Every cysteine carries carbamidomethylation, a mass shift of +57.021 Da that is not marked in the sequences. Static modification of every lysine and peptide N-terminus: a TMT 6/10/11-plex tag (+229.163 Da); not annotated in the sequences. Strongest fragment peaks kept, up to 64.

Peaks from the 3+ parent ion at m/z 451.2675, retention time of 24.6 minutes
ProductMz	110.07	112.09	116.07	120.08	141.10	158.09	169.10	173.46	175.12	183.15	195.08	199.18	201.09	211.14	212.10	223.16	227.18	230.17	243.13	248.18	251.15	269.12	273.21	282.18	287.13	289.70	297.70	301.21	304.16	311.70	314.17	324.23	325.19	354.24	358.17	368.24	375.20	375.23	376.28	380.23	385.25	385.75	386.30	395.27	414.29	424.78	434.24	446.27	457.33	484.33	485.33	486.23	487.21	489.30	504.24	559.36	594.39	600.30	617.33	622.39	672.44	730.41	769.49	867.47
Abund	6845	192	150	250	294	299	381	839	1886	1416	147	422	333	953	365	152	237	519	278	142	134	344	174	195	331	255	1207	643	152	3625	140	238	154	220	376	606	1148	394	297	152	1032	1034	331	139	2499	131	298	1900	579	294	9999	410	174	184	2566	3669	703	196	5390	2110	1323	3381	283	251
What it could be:
- ALAHLLEAER, 99%
Mods: only the fixed ones; Elemental formula: C57[13C]4H103N16[15N]O17; Share of listed intensity explained: 73%; Cleavages seen: 9 of 9; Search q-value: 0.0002; Measured neutral mass: 1350.781 Da; Order not shown by the fragments: none
Peak identities:
* 110.07 = imm. H
* 112.09 = imm. R-17
* 158.09 = y1-17
* 175.12 = y1
* 199.18 = int. LL-28
* 201.09 = int. EA
* 223.16 = int. HL-28
* 227.18 = int. LL
* 230.17 = cleaved tag
* 243.13 = int. LE
* 251.15 = int. HL
* 273.21 = a1
* 287.13 = y2-17
* 301.21 = b1
* 304.16 = y2
* 311.70 = b4^2
* 314.17 = int. LEA
* 358.17 = y3-17
* 368.24 = b5^2
* 375.20 = y3
* 386.30 = a2
* 414.29 = b2
* 424.78 = b6^2
* 434.24 = y7^2
* 457.33 = a3
* 485.33 = b3
* 486.23 = y4-18
* 487.21 = y4-17
* 489.30 = b7^2
* 504.24 = y4
* 594.39 = a4
* 600.30 = y5-17
* 617.33 = y5
* 622.39 = b4
* 730.41 = y6
* 867.47 = y7

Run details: The analysed material came from Homo sapiens. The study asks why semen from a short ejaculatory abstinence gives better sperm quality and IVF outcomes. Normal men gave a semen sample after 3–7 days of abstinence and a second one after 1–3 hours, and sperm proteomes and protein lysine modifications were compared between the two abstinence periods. The proteins underwent trypsin digestion. For these measurements the instrument was Orbitrap Fusion and fragmentation was done by HCD.